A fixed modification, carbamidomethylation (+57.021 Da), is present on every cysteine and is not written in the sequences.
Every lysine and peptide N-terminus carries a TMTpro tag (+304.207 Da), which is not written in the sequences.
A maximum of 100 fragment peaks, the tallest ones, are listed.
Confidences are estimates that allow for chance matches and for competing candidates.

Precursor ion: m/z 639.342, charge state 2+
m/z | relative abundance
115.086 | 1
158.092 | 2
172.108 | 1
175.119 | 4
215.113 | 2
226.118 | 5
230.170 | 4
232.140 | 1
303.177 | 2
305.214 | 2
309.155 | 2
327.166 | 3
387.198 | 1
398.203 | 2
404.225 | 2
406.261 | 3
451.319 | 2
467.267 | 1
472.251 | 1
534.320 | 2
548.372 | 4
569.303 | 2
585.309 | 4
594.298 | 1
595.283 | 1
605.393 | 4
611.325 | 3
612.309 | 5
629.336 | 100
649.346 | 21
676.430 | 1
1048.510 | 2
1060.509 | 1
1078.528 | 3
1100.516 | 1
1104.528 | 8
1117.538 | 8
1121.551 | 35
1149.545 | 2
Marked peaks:
y1-NH3	158.092
y1	175.119
y2-NH3	215.113
int(PQ)	226.118
y2	232.140
y3	303.177
whole tag	305.214
int(PQT-H2O)	309.155
int(PQT)	327.166
y4-NH3	387.198
int(PQTA)	398.203
y4	404.225
b1	406.261
b2	534.320
y6-H2O	611.325
y6-NH3	612.309
y6	629.336
b3	649.346
Leading candidate: TQDPQTAGR, very high, 99%
Theoretical neutral mass: 1276.6696 Da
Cleavages seen: 7 of 8
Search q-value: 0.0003
Taxon: Mus musculus
Stretches of unproven order: P4-Q5

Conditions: The sample was prepared from Mus musculus. The sample: material: chondrocytes; extract: total protein (unenriched); fraction: 02. Protease used: trypsin. The peptides were measured on Orbitrap Fusion Lumos.